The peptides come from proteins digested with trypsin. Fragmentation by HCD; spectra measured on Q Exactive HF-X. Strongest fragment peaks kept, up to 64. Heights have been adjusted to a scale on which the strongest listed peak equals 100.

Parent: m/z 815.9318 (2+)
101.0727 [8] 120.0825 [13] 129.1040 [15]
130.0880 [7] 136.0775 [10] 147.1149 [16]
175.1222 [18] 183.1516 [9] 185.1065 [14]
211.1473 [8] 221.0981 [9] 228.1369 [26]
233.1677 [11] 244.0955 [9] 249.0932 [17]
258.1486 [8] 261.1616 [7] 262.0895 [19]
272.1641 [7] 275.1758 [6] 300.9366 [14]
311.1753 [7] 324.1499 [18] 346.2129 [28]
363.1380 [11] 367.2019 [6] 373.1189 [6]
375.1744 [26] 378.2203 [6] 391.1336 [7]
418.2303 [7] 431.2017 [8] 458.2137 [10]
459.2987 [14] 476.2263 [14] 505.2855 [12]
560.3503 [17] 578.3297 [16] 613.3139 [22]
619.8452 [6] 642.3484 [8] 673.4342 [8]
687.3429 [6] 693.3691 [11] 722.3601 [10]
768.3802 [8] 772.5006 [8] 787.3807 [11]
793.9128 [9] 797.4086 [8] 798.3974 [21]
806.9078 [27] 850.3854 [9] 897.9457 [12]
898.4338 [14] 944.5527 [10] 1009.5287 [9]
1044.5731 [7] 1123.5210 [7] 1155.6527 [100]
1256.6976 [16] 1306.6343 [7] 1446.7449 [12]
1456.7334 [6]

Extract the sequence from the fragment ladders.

The 2+ precursor at m/z 815.9318 corresponds to a neutral mass of 1629.849 Da.

y ladder, starting at 19.018 for water plus a proton, read from the C-terminus:
y1 147.1149: +128.0971 = K
y2 275.1758: +128.0609 = Q
y3 346.2129: +71.0371 = A
y4 459.2987: +113.0858 = L/I
y5 560.3503: +101.0516 = T
y6 673.4342: +113.0839 = L/I
y7 772.5006: +99.0664 = V
y9 944.5527: +172.0521 = maybe D + G; order not shown
y11 1155.6527: +211.1000 = maybe N + P; order not shown
y12 1256.6976: +101.0449 = T
MH+ minus the last y ion: 374.16 = a stretch of undetermined residues

We read the b series from the N-terminus, starting from a proton (1.007):
b2 228.1369: +227.1296 = maybe A + R, or L/I + N, or Q + V; order not shown
b3 375.1744: +147.0375 = M(+15.99)
b4 476.2263: +101.0519 = T

Partial sequence: <gap 227.1296>M[Oxidation]T<gap 211.1000><gap 172.0521>VLTLAQK. Mass does not tell L from I, so L stands for either.

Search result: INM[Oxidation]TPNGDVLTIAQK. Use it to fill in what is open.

The gap of 227.1296 is IN, calculated 227.127.
The gap of 211.1000 is PN, calculated 211.096.
The gap of 172.0521 is GD, calculated 172.048.
Total: 1629.840 Da calculated, 1629.849 Da from the precursor.

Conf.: 90%
Fragment matches: 1155.65 [y11], 346.21 [y3], 228.14 [b2], 375.17 [b3], 262.09 [internal NM[Oxidation]], 249.09 [internal M[Oxidation]T], 560.35 [y5], 1256.70 [y12], 147.11 [y1], 578.33 [y11++], 129.10 [y1-H2O], 476.23 [b4], 459.30 [y4], 693.37 [y13-H2O++], 363.14 [internal NM[Oxidation]T], 458.21 [b4-H2O], 944.55 [y9], 221.10 [internal M[Oxidation]T-CO], 673.43 [y6], 258.15 [y2-NH3], 101.07 [Q immonium], 772.50 [y7], 130.09 [y1-NH3], 311.18 [b3-CH4SO], 619.85 [y12-H2O++], 275.18 [y2]